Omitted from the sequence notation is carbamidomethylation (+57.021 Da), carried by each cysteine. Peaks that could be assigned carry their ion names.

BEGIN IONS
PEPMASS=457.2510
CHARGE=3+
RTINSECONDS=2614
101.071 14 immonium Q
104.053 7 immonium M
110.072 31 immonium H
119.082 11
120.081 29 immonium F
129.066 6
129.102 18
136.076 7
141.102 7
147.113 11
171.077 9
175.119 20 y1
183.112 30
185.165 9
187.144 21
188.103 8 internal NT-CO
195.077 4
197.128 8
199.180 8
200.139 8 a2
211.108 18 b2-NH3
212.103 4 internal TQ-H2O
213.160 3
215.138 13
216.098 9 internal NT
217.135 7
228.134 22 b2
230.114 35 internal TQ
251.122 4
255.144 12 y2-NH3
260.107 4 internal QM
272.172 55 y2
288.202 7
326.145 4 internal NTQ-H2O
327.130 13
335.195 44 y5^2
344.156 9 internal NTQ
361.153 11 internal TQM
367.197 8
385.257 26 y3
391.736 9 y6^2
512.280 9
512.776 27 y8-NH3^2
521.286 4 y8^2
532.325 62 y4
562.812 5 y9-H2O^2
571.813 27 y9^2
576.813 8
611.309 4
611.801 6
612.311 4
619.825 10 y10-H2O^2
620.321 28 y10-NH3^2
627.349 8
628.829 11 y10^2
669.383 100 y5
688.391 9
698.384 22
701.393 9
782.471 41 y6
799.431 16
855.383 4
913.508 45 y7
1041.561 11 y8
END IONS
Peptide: LNTQMIHFIPR
Confidence in the match: 0.99
Next best: none close
Modified residues: none | Matched intensity: 71% | Protein match: Nitrogenase iron protein (nifH, Q0RAV4) | Protein positions: 245-255 | Observed mass: 1368.731 Da | Order not fixed by the main ion series: none

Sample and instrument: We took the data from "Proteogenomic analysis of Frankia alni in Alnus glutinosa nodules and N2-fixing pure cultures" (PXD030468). Species: Frankia alni. Proteogenomic comparison of the nitrogen-fixing actinobacterium Frankia alni in symbiosis (Alnus glutinosa root nodules, 21 days after inoculation) with nitrogen-replete pure cultures grown on propionate and ammonium. Proteins were quantified by spectral counting to find those more or less abundant in nodules. Recorded for this sample: strain: ACN14a. Peptides were generated by digestion with trypsin. Recorded on Q Exactive HF.